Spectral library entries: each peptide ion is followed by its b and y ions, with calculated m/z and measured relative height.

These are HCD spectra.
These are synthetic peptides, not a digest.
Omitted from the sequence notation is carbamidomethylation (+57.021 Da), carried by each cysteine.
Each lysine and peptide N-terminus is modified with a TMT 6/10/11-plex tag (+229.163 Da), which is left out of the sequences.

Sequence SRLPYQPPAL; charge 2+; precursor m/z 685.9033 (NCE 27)
300.192, 70 = y3
397.245, 999 = y4
423.755, 20 = b5++
473.303, 30 = b2
487.785, 250 = b6++
525.303, 10 = y5
527.806, 10 = y9++
536.311, 360 = b7++
584.837, 90 = b8++
586.387, 40 = b3
620.356, 340 = b9++
785.419, 20 = y7
846.503, 30 = b5
974.562, 410 = b6

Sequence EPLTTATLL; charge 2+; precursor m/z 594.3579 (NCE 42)
132.102, 50 = y1
245.186, 140 = y2
359.213, 999 = b1
456.266, 460 = b2
569.350, 719 = b3
670.397, 539 = b4
771.445, 350 = b5
842.482, 230 = b6
943.530, 80 = b7

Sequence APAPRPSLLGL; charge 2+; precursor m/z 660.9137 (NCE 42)
132.102, 70 = y1
189.123, 130 = y2
301.207, 999 = b1
302.207, 110 = y3
361.729, 170 = b5++
398.260, 60 = b2
410.256, 20 = b6++
453.772, 50 = b7++
469.297, 529 = b3
510.314, 50 = b8++
510.814, 20 = y10++
566.856, 50 = b9++
595.366, 50 = b10++
599.376, 100 = y6
722.451, 20 = b5
852.530, 100 = y8
906.536, 20 = b7
923.567, 30 = y9
1019.620, 10 = b8
1020.620, 519 = y10

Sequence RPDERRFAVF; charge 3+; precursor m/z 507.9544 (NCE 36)
166.086, 220 = y1
193.639, 20 = b1++
265.155, 30 = y2
299.679, 260 = b3++
364.200, 20 = b4++
386.271, 110 = b1
398.235, 150 = y6++
462.756, 999 = y7++
483.324, 20 = b2
568.796, 30 = y9++
598.351, 599 = b3
629.354, 30 = b8++
639.361, 70 = y5
678.889, 20 = b9++
795.462, 20 = y6
924.505, 40 = y7

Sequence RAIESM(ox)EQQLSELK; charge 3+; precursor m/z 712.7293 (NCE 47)
193.639, 120 = b1++
229.158, 70 = b2++
285.700, 70 = b3++
350.221, 350 = b4++
376.276, 999 = y1
386.271, 220 = b1
393.737, 280 = b5++
457.308, 100 = b2
467.255, 40 = b6++
489.360, 490 = y2
531.776, 40 = b7++
570.393, 70 = b3
595.805, 20 = b8++
618.402, 150 = y3
699.435, 170 = b4
705.434, 280 = y4
786.467, 100 = b5
818.518, 70 = y5

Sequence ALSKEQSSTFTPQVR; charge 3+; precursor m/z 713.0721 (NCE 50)
175.119, 839 = y1
274.187, 140 = y2
301.207, 999 = b1
414.291, 500 = b2
429.794, 190 = b4++
494.316, 250 = b5++
499.299, 410 = y4
501.323, 260 = b3
558.345, 190 = b6++
600.346, 70 = y5
601.861, 160 = b7++
645.377, 150 = b8++
695.901, 60 = b9++
747.415, 90 = y6
769.435, 10 = b10++
848.462, 80 = y7
935.495, 60 = y8
987.624, 20 = b5
1022.527, 70 = y9
1150.585, 50 = y10
1279.628, 30 = y11